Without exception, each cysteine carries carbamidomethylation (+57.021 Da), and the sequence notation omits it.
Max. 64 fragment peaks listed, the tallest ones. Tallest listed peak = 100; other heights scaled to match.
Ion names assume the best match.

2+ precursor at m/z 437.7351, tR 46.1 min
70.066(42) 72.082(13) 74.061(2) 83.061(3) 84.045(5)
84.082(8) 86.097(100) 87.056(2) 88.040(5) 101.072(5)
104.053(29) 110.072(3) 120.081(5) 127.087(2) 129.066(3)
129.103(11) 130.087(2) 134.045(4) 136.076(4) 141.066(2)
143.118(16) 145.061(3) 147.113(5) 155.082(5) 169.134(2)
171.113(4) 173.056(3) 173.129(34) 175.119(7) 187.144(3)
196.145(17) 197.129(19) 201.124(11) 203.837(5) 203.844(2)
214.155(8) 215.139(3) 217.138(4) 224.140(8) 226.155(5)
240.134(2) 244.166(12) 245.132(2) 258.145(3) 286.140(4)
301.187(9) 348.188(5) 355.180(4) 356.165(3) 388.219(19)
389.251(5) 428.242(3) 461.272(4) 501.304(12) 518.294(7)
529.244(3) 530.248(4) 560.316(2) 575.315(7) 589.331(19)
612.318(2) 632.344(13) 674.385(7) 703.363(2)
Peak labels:
| m/z | ion |
|---|---|
| 175.12 | y1 +R |
| 389.25 | y3 +TL |
| 518.29 | y4 +E |
| 589.33 | y5 +A |
| 173.06 | b2 +DG |
| 286.14 | b3 +L |
| 88.04 | a1 |
| 145.06 | a2 |
| 258.15 | a3 |
| 74.06 | imm T |
| 84.05 | imm E-H2O |
| 86.10 | imm L/I |
Call: DGLAETLR (almost certain)
Chemical formula: C36H63N11O14; Calculated mass: 873.4556 Da; Precursor error: +0.1 ppm; Share of listed intensity explained: 29%; Bonds covered: 5 of 7; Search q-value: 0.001
Probably mixed in: QLMLSGPK (2+, m/z 437.25): y1 147.11, y2 244.17, y3 301.19, y4 388.22, y5 501.30, y6 632.34

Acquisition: The peptides come from proteins digested with trypsin. Instrument of acquisition: Q Exactive.